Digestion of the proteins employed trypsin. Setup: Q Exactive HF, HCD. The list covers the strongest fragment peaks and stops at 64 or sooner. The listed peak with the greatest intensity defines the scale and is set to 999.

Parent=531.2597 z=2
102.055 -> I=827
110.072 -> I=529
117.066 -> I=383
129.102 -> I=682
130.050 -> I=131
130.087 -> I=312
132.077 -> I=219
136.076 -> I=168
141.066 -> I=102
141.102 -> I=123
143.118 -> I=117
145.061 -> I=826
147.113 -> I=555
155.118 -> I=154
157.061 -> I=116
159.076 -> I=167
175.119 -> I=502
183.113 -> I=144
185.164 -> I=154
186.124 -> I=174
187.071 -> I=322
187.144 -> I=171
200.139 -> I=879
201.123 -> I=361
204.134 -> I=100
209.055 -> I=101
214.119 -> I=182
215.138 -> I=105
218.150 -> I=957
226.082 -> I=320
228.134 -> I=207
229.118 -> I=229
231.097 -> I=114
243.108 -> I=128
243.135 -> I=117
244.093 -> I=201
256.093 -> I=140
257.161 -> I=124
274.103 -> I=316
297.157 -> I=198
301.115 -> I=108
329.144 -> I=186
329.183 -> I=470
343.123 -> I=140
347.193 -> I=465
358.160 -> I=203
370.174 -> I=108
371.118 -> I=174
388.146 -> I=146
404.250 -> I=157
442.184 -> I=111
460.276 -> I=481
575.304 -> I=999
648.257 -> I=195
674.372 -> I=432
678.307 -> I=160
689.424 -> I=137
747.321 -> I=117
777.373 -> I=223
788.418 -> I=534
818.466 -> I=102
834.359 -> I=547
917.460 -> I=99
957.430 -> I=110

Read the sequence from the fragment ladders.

The precursor appears at m/z 531.2597 with charge 2+; its neutral mass is 1060.505 Da.

Start at 19.018 (water plus a proton) and follow the y series from the C-terminus:
y1 147.113: +128.095 = K
y2 218.150: +71.037 = A
y3 347.193: +129.043 = E
y4 460.276: +113.083 = L/I
y5 575.304: +115.028 = D
y6 674.372: +99.068 = V
y7 788.418: +114.046 = N
y8 917.460: +129.042 = E
From the end of the y ladder to the whole peptide (MH+): 144.05 = possibly G + S

For the b series, read from the N-terminus and start from a proton (1.007):
b2 145.061: +144.054 = possibly G + S
b3 274.103: +129.042 = E
b4 388.146: +114.043 = N

What the steps support is (144.054 Da)ENVDLEAK; they leave the rest open. L is written for L/I.

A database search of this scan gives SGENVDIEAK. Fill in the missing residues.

144.054 = SG (calculated 144.053)
The peptide's calculated mass is 1060.504 Da.

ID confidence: 99%
Fragment matches: E immonium at 102.055, a2 at 117.066, y1-H2O at 129.102, y1-NH3 at 130.087, b2 at 145.061, y1 at 147.113, int. GE-CO at 159.076, int. NV-CO at 186.124, int. GE at 187.071, y2-H2O at 200.139, y2-NH3 at 201.123, int. NV at 214.119, int. IE-CO at 215.138, y2 at 218.150, int. EN-H2O at 226.082, int. DI at 229.118, int. IE at 243.135, int. EN at 244.093, b3-H2O at 256.093, b3 at 274.103, int. GEN at 301.115, int. NVD at 329.144, y3-H2O at 329.183, y3 at 347.193, int. DIE at 358.160, b4-NH3 at 371.118, b4 at 388.146, y4 at 460.276, y5 at 575.304, y6 at 674.372, y7 at 788.418, y8 at 917.460